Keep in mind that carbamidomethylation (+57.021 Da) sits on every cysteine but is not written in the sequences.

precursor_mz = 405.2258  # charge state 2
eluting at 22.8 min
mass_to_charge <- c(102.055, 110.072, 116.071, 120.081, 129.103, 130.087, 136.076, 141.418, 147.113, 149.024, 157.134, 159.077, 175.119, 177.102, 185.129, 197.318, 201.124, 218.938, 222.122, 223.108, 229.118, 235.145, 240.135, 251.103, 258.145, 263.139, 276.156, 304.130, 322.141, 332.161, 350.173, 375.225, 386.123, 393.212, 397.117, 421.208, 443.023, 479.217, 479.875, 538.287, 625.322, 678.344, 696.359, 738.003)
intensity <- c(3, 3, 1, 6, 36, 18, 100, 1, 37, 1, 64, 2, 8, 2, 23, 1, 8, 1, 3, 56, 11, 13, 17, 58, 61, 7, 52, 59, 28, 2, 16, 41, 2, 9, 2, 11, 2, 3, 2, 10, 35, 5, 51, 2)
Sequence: IASYVEK
Match probability: 0.99
Precursor mass error: +4.9 ppm
Matched intensity: 93%
Precursor neutral mass: 808.437 Da
Order not fixed by the main ion series: none
Peak labels:
* 147.113 = y1
* 276.156 = y2
* 375.225 = y3
* 538.287 = y4
* 625.322 = y5
* 696.359 = y6
* 185.129 = b2
* 129.103 = y1-H2O
* 130.087 = y1-NH3
* 258.145 = y2-H2O
* 678.344 = y6-H2O
* 157.134 = a2
* 159.077 = int. AS
* 201.124 = int. VE-CO
* 223.108 = int. SY-CO
* 229.118 = int. VE
* 235.145 = int. YV-CO
* 251.103 = int. SY
* 263.139 = int. YV
* 304.130 = int. ASY-H2O
* 322.141 = int. ASY
* 332.161 = int. SYV-H2O
* 350.173 = int. SYV
* 421.208 = int. ASYV
* 479.217 = int. SYVE
* 102.055 = imm(E)
* 136.076 = imm(Y)

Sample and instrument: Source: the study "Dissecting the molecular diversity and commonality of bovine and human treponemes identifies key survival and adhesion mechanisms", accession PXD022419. Recorded for this sample: material: cell pellet. Protein digestion was performed with trypsin. The mass spectrometer was Q Exactive.